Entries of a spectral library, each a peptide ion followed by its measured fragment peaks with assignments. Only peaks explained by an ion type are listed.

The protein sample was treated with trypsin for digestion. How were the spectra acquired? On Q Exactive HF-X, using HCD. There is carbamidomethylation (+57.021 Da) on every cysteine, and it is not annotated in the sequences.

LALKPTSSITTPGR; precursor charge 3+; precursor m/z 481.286
m_z=157.134 h=29 id=a2
m_z=165.100 h=12 id=y3^2+
m_z=175.120 h=38 id=y1
m_z=185.129 h=31 id=b2
m_z=312.167 h=16 id=y3-NH3
m_z=329.193 h=67 id=y3
m_z=430.241 h=38 id=y4
m_z=531.289 h=100 id=y5
m_z=780.466 h=13 id=b8-H2O
m_z=798.473 h=26 id=b8
m_z=1016.545 h=16 id=y10
Probability correct: 99%

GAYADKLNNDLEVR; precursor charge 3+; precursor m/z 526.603
m_z=129.066 h=12 id=b2
m_z=136.076 h=100 id=imm Y
m_z=175.119 h=14 id=y1
m_z=207.113 h=15 id=AY-CO internal
m_z=235.108 h=7 id=AY internal
m_z=244.130 h=10 id=DK internal
m_z=274.188 h=22 id=y2
m_z=292.129 h=7 id=b3
m_z=315.167 h=3 id=ADK internal
m_z=403.231 h=12 id=y3
m_z=428.251 h=6 id=ADKL internal
m_z=516.316 h=17 id=y4
m_z=542.298 h=3 id=y9-NH3^2+
m_z=550.808 h=10 id=y9^2+
m_z=599.811 h=3 id=y10-NH3^2+
m_z=608.321 h=12 id=y10^2+
m_z=631.343 h=8 id=y5
m_z=635.327 h=8 id=y11-NH3^2+
m_z=643.840 h=20 id=y11^2+
m_z=716.859 h=4 id=y12-NH3^2+
m_z=725.371 h=11 id=y12^2+
m_z=745.383 h=8 id=y6
m_z=842.402 h=4 id=y7-NH3
m_z=859.428 h=20 id=y7
m_z=972.511 h=15 id=y8
Probability correct: 99%